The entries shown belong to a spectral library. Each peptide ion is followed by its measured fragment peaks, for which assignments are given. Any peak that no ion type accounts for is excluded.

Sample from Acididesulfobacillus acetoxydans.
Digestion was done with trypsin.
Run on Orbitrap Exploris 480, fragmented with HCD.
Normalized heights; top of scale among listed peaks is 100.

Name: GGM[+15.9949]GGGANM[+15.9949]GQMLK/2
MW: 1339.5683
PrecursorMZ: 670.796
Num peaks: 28
129.10 26 y1-H2O
130.09 21 y1-NH3
147.11 47 y1
198.09 8 b3-CH4SO
205.07 13 int GM[+15.9949]
255.11 13 b4-CH4SO
260.20 34 y2
262.09 39 b3
312.13 33 b5-CH4SO
319.11 15 b4
369.16 14 b6-CH4SO
376.13 9 b5
391.24 26 y3
440.19 12 b7-CH4SO
576.32 26 y5
613.77 13 y12^2
638.79 40 parent-CH4SO^2
659.36 9 y6-CH4SO
662.28 9 parent-NH3^2
723.36 20 y6
773.40 20 y7-CH4SO
837.40 34 y7
901.46 24 y9-CH4SO
908.43 16 y8
965.45 39 y9
1015.50 53 y11-CH4SO
1022.49 44 y10
1079.51 100 y11
Confidence in the match: almost certain, 99%

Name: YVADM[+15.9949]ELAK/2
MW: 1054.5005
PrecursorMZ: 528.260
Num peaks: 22
129.10 16 y1-H2O
130.09 3 y1-NH3
136.08 95 immonium Y
147.11 6 y1
157.13 24 int LA-CO
185.13 9 int LA
215.14 4 int EL-CO
218.15 4 y2
235.15 100 a2
243.14 4 int EL
263.14 19 b2
277.09 3 int M[+15.9949]E
331.24 4 y3
334.11 4 int ADM[+15.9949]
463.15 7 int ADM[+15.9949]E
543.32 4 y5-CH4SO
607.32 10 y5
722.34 11 y6
729.38 48 y7-CH4SO
793.38 78 y7
828.46 6 y8-CH4SO
892.45 11 y8
Confidence in the match: almost certain, 99%

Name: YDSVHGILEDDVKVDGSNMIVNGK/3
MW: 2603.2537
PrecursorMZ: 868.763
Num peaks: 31
110.07 14 immonium H
129.10 100 y1-H2O
136.08 25 immonium Y
143.12 16 int GI-CO
147.11 22 y1
171.11 24 int GI
204.14 12 y2
279.10 10 b2
318.18 30 y3
343.20 9 int DVK
348.12 13 b3-H2O
366.13 15 b3
417.25 20 y4
530.33 10 y5
574.26 12 a5
602.26 21 b5
631.34 28 y12^2
680.87 22 y13^2
772.37 21 b7
843.42 13 b15^2
862.44 14 y8
919.47 24 y9
973.52 14 y18^2
1002.01 27 y19^2
1014.51 18 b9
1034.49 40 y10
1070.55 17 y20^2
1071.05 29 y20^2 iso1
1133.58 33 y11
1244.56 37 b11
1343.63 33 b12
Confidence in the match: almost certain, 99%

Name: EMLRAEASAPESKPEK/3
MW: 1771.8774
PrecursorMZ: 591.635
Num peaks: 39
102.06 9 a1
129.10 16 y1-H2O
130.09 4 y1-NH3
147.11 11 y1
199.11 8 int PE-CO
201.09 4 int AE
216.14 7 int SK
227.10 12 int PE
233.10 5 a2
294.67 4 y5^2
314.14 4 int PES
356.16 4 b3-H2O
356.68 5 b6-H2O^2
373.21 21 y3
398.72 13 y7-H2O^2
407.72 100 y7^2
435.71 10 b8-H2O^2
442.23 15 int PESK
444.72 6 b8^2
501.31 5 y4
512.27 6 b4-H2O
583.31 10 b5-H2O
585.97 4 parent-NH3^3
586.30 5 parent-NH3^3 iso1
588.34 24 y5
668.33 5 int PESKPE
699.37 7 y6-H2O
712.35 10 b6-H2O
717.38 22 y6
730.36 10 b6
756.91 9 y14^2
783.38 5 b7-H2O
797.41 4 y7-NH3
801.40 11 b7
814.43 81 y7
885.48 6 y8
888.43 24 b8
941.46 8 b9-H2O
959.46 44 b9
Confidence in the match: almost certain, 99%

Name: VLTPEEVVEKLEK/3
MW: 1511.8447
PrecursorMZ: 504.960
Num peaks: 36
102.06 7 immonium E
129.10 15 y1-H2O
130.09 9 y1-NH3
147.11 15 y1
171.11 13 int TP-CO
181.10 5 int TP-H2O
185.17 73 a2
187.15 5 int LT-CO
199.11 18 int TP
213.16 46 b2
215.14 6 int LT
227.10 14 int PE
258.15 8 y2-H2O
276.16 9 y2
314.21 7 b3
356.15 16 int PEE
389.24 8 y3
400.56 7 y10^3
400.89 10 y10^3 iso1
455.22 6 int PEEV
457.20 9 int TPEE
499.29 5 parent-NH3^3
517.34 12 y4
551.81 9 y9^2
591.33 5 y10-H2O^2
600.33 100 y10^2
641.85 10 y11-H2O^2
646.38 24 y5
650.86 45 y11^2
698.40 12 y12-H2O^2
698.89 4 y12-NH3^2
745.46 26 y6
844.52 16 y7
973.56 27 y8
1102.61 18 y9
1199.66 5 y10
Confidence in the match: almost certain, 99%